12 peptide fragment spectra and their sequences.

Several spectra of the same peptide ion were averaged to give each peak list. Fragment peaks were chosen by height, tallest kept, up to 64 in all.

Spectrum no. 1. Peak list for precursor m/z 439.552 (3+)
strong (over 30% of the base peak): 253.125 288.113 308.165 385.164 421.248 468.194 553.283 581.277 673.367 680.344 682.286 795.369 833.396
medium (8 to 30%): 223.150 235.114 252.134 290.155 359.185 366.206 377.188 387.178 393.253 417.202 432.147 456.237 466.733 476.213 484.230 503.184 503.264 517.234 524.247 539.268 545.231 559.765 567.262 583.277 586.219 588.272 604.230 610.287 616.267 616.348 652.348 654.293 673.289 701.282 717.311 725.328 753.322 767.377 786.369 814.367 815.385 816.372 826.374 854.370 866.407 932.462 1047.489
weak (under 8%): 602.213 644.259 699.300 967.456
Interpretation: PTADVC(cam)GIHIPH
How sure: 99%
PTMs: carbamidomethylation on C6
Backbone bonds with an ion: 11 of 11
Peak labels:
mz,ion
235.114,y2-H2O
252.134,y4 2+
253.125,y2
288.113,int. TAD
308.165,int. GIH
366.206,y3
385.164,b4
387.178,int. TADV
417.202,y7 2+
421.248,int. GIHI
432.147,int. DVC(cam)G
456.237,a5
466.733,y8 2+
468.194,int. C(cam)GIH
476.213,b9 2+
484.230,b5
503.264,y4
524.247,y9 2+
559.765,y10 2+
581.277,b11 2+
610.287,y11 2+
616.267,a6
616.348,y5
644.259,b6
673.289,a7
673.367,y6
701.282,b7
786.369,a8
814.367,b8
833.396,y7
932.462,y8
1047.489,y9

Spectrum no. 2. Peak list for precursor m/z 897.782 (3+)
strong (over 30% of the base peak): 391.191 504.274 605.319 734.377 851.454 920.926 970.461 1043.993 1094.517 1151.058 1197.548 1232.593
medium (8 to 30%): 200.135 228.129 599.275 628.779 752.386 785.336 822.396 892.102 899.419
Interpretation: NIYITFVPDEEIGGHGGVEPFVSSK
How sure: 90%
PTMs: none
Backbone bonds with an ion: 6 of 24
Peak labels:
mz,ion
200.135,a2
228.129,b2
391.191,b3
504.274,b4
605.319,b5
734.377,b6-H2O
752.386,b6
851.454,b7
920.926,y18 2+
970.461,y19 2+
1043.993,y20 2+
1094.517,y21 2+
1151.058,y22 2+
1232.593,y23 2+

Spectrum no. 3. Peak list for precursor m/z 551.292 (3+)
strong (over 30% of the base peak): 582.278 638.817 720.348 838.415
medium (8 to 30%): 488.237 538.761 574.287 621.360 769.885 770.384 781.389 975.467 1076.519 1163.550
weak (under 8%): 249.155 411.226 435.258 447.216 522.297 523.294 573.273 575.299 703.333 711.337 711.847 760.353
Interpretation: LVYLSTHGC(cam)VSFLR
How sure: 99%
PTMs: carbamidomethylation on C9
Backbone bonds with an ion: 11 of 13
Peak labels:
mz,ion
435.258,y3
488.237,y8 2+
522.297,y4
538.761,y9 2+
573.273,y10-H2O 2+
582.278,y10 2+
621.360,y5
638.817,y11 2+
711.337,y12-H2O 2+
711.847,y12-NH3 2+
720.348,y12 2+
769.885,y13 2+
770.384,y13 2+ iso1
781.389,y6
838.415,y7
975.467,y8
1076.519,y9
1163.550,y10

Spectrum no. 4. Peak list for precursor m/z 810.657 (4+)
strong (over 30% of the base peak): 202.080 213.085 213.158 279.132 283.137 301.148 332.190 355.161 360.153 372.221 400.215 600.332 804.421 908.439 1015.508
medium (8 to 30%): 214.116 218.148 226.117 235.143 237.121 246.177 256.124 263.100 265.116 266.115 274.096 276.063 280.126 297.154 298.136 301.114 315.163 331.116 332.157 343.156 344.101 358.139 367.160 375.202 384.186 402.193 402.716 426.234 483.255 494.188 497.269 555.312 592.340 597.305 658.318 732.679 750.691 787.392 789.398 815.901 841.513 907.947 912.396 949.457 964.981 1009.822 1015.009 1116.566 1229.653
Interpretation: LVYTNDQGEVVKGVC(cam)SNFLC(cam)DLKPGAEVK
How sure: 90%
PTMs: carbamidomethylation on C15 and carbamidomethylation on C20
Backbone bonds with an ion: 7 of 28
Peak labels:
mz,ion
213.158,b2
246.177,y2
600.332,y6
789.398,y14 2+
841.513,y8
1009.822,y27 3+
1116.566,y10
1229.653,y11

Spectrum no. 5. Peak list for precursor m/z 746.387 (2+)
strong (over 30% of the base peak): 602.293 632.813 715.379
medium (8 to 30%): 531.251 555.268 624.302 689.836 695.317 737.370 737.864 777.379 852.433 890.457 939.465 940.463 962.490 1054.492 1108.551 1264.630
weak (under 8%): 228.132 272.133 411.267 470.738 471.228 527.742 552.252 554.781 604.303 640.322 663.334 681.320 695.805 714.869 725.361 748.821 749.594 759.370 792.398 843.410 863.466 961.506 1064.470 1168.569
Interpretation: LNPLDSHLAGANNR
How sure: 99%
PTMs: none
Backbone bonds with an ion: 8 of 13
Peak labels:
mz,ion
228.132,b2
272.133,y2-NH3
527.742,y10 2+
531.251,y5
602.293,y6
624.302,y12-NH3 2+
632.813,y12 2+
640.322,b6
663.334,int. PLDSHL
681.320,y13-NH3 2+
689.836,y13 2+
715.379,y7
737.370,precursor-H2O 2+
737.864,precursor-NH3 2+
759.370,b7-H2O
777.379,b7
852.433,y8
890.457,b8
939.465,y9
961.506,b9
1054.492,y10
1264.630,y12

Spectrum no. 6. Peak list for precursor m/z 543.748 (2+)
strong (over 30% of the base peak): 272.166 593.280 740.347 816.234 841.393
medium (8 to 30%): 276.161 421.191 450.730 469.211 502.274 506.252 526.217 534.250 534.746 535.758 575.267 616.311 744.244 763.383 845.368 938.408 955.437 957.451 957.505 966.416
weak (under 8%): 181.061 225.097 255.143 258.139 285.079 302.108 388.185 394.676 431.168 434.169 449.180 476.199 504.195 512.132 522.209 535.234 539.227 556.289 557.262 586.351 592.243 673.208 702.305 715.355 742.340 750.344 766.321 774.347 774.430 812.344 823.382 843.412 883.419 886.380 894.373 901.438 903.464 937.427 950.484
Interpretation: MNTFSTETR
How sure: 99%
PTMs: none
Backbone bonds with an ion: 6 of 8
Peak labels:
mz,ion
276.161,y2
469.211,y8-H2O 2+
506.252,y4
535.234,precursor-NH3 2+
575.267,y5-H2O
593.280,y5
740.347,y6
823.382,y7-H2O
841.393,y7
937.427,y8-H2O
938.408,y8-NH3
955.437,y8

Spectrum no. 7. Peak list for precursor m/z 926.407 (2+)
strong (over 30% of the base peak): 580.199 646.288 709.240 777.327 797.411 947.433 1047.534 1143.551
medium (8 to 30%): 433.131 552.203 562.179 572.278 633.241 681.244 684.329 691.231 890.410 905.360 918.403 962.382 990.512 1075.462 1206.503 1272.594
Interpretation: N(deam)GMEFEPVGIMPGGEMR
How sure: 90%
PTMs: deamidation on N1
Backbone bonds with an ion: 7 of 16
Peak labels:
mz,ion
433.131,b4
552.203,a5
572.278,y11 2+
580.199,b5
646.288,y6
681.244,a6
691.231,b6-H2O
709.240,b6
777.327,y7
890.410,y8
905.360,b8
947.433,y9
962.382,b9
1075.462,b10
1143.551,y11
1206.503,b11
1272.594,y12

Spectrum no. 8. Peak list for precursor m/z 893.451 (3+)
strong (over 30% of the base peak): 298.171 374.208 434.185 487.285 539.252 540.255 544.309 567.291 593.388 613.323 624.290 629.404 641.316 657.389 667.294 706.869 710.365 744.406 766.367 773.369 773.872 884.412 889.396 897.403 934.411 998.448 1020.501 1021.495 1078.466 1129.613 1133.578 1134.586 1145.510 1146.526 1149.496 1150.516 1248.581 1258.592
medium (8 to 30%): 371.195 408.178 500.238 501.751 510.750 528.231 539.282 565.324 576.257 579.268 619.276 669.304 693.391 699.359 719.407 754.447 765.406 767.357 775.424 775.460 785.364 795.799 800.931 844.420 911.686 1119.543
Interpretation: NPAAANPPSSLLPTVVAGSPFGAQHFM
How sure: 90%
PTMs: none
Backbone bonds with an ion: 8 of 26
Peak labels:
mz,ion
298.171,int. PTV
408.178,b5-NH3
434.185,y3
539.252,b6
619.276,b7-NH3
773.369,y15 2+
773.872,y15 2+ iso1
889.396,b10-H2O
934.411,y8
1020.501,b11
1078.466,y10
1133.578,b12
1134.586,b12 iso1
1149.496,y11
1150.516,y11 iso1
1248.581,y12

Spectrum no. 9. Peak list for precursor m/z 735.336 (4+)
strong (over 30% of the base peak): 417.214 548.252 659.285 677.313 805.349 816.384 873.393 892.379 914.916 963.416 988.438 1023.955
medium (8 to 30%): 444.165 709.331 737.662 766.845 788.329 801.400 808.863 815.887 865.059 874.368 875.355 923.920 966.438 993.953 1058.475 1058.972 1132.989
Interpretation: NVDDVISLNHHSEAVDTEASEQMNQR
How sure: 90%
PTMs: none
Backbone bonds with an ion: 9 of 25
Peak labels:
mz,ion
417.214,y3
444.165,b4
548.252,y4
788.329,y6-NH3
805.349,y6
815.887,b15 2+
816.384,b15 2+ iso1
873.393,b16 2+
874.368,y7-H2O
875.355,y7-NH3
892.379,y7
914.916,b17-H2O 2+
923.920,b17 2+
963.416,y8
988.438,b18 2+
1023.955,b19 2+
1058.475,b20-H2O 2+
1058.972,b20-H2O 2+ iso1
1132.989,y20-H2O 2+

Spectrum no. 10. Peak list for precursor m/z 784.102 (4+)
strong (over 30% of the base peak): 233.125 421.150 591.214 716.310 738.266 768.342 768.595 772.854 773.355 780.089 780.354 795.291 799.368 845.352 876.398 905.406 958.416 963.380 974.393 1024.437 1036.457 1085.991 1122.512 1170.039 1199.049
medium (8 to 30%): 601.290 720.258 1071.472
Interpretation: M(ox)LC(cam)STEGPAVDFQHPVFNIEEDEHSTK
How sure: 90%
PTMs: oxidation on M1 and carbamidomethylation on C3
Backbone bonds with an ion: 12 of 26
Peak labels:
mz,ion
233.125,a2
421.150,b3
591.214,b5-H2O
601.290,y5
716.310,y6
720.258,b6-H2O
738.266,b6
772.854,y13 2+
773.355,y13 2+ iso1
780.354,y20 3+
795.291,b7
799.368,y21 3+
845.352,y7
905.406,y15 2+
958.416,y25 3+
963.380,b9
974.393,y8
1036.457,y17 2+
1071.472,b19-H2O 2+
1085.991,y18 2+
1170.039,y20 2+

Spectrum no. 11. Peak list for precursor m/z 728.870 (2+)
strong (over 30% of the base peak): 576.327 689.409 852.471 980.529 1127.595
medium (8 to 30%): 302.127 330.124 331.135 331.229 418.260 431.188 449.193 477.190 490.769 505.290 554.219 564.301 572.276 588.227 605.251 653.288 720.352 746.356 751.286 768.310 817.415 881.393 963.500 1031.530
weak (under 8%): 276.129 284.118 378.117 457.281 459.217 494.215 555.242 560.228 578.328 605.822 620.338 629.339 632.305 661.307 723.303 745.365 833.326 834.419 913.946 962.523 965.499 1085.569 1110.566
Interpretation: N(deam)DVFQYLASSLAK
How sure: 99%
PTMs: deamidation on N1
Backbone bonds with an ion: 8 of 12
Peak labels:
mz,ion
276.129,int. FQ
302.127,a3
330.124,b3
331.229,y3
418.260,y4
449.193,a4
477.190,b4
490.769,y9 2+
505.290,y5
564.301,y10 2+
576.327,y6
588.227,b5-NH3
605.251,b5
689.409,y7
720.352,precursor-NH3 2+
751.286,b6-NH3
768.310,b6
852.471,y8
881.393,b7
962.523,y9-H2O
963.500,y9-NH3
980.529,y9
1110.566,y10-NH3
1127.595,y10

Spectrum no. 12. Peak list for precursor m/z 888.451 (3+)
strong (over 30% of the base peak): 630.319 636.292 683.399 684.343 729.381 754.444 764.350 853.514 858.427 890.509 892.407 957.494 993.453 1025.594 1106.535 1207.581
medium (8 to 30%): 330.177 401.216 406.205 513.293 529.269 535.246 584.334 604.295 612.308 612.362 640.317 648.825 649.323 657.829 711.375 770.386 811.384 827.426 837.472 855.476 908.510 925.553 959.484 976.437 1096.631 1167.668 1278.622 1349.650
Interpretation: MVVAQTVEVGAQTAATLTQQTEQMK
How sure: 99%
PTMs: none
Backbone bonds with an ion: 17 of 24
Peak labels:
mz,ion
330.177,b3
401.216,b4
406.205,y3
529.269,b5
535.246,y4
604.295,y10 2+
612.308,b6-H2O
630.319,b6
636.292,y5
711.375,b7-H2O
729.381,b7
764.350,y6
858.427,b8
892.407,y7
957.494,b9
993.453,y8
1106.535,y9
1207.581,y10
1278.622,y11
1349.650,y12

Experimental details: Species of origin: Zea mays. Fragmentation was carried out by CID.